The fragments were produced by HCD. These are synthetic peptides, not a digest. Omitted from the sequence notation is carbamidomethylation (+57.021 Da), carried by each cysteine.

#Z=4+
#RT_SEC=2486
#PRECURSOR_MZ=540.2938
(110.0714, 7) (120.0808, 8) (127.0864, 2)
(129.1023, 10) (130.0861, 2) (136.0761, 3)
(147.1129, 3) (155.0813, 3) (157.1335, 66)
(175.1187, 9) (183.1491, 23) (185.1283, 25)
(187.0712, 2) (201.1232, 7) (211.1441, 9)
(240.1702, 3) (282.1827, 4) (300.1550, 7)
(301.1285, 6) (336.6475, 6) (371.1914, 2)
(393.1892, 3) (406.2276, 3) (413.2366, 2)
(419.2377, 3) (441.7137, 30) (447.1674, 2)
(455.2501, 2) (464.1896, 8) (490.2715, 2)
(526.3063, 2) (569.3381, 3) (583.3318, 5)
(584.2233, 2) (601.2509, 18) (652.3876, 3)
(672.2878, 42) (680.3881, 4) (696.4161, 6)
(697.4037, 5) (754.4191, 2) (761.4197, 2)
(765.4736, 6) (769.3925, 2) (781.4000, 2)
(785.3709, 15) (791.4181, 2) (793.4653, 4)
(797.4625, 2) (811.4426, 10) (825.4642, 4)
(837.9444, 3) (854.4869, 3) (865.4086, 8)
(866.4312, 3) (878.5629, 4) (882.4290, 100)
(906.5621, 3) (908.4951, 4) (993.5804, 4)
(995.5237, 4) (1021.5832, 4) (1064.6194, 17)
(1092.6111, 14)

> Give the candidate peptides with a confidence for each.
{"ALADILRQQGPIPIAHCER": 0.99}

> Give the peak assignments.
imm. H (110.0714) | int. GP-28 (127.0864) | int. GP (155.0813) | a2 (157.1335) | y1 (175.1187) | int. PI-28 (183.1491) | b2 (185.1283) | int. AD (187.0712) | int. PI (211.1441) | int. PIA (282.1827) | int. LAD (300.1550) | y4^2+ (301.1285) | y5^2+ (336.6475) | b4 (371.1914) | y6^2+ (393.1892) | int. LADI (413.2366) | int. PIAH (419.2377) | y7^2+ (441.7137) | y3-17 (447.1674) | y3 (464.1896) | int. LRQQ (526.3063) | y4-17 (584.2233) | y4 (601.2509) | y5 (672.2878) | y13^2+ (781.4000) | y6 (785.3709) | y14^2+ (837.9444) | y7 (882.4290)

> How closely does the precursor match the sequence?
The deviation from the calculated m/z of 540.2942 is -0.7 ppm.

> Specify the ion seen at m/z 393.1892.
Ion: y6^2+. m/z: 393.1892. Corresponds to the last 6 residues (IAHCER), charge 2+.

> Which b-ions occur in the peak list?
b2 and b4.

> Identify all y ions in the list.
y1, y3, y4, y5, y6, y7, y13 and y14.